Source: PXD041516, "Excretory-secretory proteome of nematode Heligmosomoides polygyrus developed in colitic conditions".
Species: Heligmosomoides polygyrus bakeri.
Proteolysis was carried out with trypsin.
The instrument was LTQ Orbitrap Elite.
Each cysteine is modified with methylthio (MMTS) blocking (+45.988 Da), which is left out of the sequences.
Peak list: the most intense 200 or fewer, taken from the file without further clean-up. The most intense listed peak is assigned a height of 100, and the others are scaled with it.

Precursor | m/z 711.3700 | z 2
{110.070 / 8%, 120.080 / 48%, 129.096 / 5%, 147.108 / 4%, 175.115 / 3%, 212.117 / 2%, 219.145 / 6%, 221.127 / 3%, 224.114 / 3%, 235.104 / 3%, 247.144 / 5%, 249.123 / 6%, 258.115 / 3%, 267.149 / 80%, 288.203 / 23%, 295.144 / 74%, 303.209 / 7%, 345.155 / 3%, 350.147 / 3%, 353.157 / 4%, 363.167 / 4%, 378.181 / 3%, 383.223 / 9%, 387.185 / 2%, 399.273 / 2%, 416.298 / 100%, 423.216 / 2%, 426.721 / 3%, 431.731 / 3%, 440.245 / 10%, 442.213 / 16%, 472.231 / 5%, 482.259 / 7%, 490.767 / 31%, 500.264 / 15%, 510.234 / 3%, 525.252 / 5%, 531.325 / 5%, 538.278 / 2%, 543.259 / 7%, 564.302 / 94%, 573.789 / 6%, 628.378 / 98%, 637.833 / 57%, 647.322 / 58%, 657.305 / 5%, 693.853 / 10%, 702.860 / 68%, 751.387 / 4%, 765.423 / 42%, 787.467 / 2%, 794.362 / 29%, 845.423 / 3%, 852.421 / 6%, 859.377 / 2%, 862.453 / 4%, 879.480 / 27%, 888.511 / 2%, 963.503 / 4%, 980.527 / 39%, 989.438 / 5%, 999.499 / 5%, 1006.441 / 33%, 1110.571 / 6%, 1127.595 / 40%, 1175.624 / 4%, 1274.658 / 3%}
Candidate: FFFTNHPDLRK (confidence 0.99)
Modifications: none
Calculated monoisotopic mass: 1420.7252 Da
Cleavages seen: 8 of 10
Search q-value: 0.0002
Source protein: GLOBIN domain-containing protein (HPBE_LOCUS208, A0A183F277)
Location: 31-41
Organism: Heligmosomoides polygyrus
Observed mass: 1420.725 Da
Order not shown by the fragments: L9-K11
Fragment assignments:
110.070	imm. H
120.080	imm. F
221.127	internal FT-CO
249.123	internal FT
267.149	a2
295.144	b2
345.155	internal FTN-H2O
350.147	internal HPD
353.157	internal TNH
363.167	internal FTN
383.223	y6²⁺
399.273	y3-NH3
416.298	y3
431.731	y7-NH3²⁺
440.245	y7²⁺
442.213	b3
482.259	y8-NH3²⁺
490.767	y8²⁺
510.234	internal FFTN
525.252	b4-H2O
531.325	y4
543.259	b4
564.302	y9²⁺
628.378	y5
637.833	y10²⁺
657.305	b5
702.860	precursor-NH3²⁺
794.362	b6
862.453	y7-NH3
879.480	y7
963.503	y8-NH3
980.527	y8
1006.441	b8
1110.571	y9-NH3
1127.595	y9
1274.658	y10